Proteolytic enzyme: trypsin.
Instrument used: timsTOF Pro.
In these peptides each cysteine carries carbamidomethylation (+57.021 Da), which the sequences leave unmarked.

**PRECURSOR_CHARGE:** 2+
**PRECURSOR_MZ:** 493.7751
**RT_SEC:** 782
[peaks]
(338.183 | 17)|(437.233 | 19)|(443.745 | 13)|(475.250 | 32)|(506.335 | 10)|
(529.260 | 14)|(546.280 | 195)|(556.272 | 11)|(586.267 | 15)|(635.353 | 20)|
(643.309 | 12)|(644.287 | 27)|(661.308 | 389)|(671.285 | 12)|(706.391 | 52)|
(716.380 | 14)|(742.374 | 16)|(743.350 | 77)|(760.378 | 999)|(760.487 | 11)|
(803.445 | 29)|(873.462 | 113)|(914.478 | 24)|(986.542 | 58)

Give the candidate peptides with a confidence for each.
LIVDAHYR 0.99

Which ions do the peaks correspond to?
ion	m/z
y6	760.378
y5	661.308
y4	546.280
y7	873.462
y6-NH3	743.350
precursor	986.542
y5-NH3	644.287
y7^2	437.233
y2	338.183
y6-H2O	742.374
y4-NH3	529.260

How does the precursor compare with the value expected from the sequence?
Theoretical m/z 493.7745; mass error +1.1 ppm.

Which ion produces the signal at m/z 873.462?
The peak at m/z 873.462 belongs to y7, i.e. the last 7 residues (IVDAHYR), charge 1+.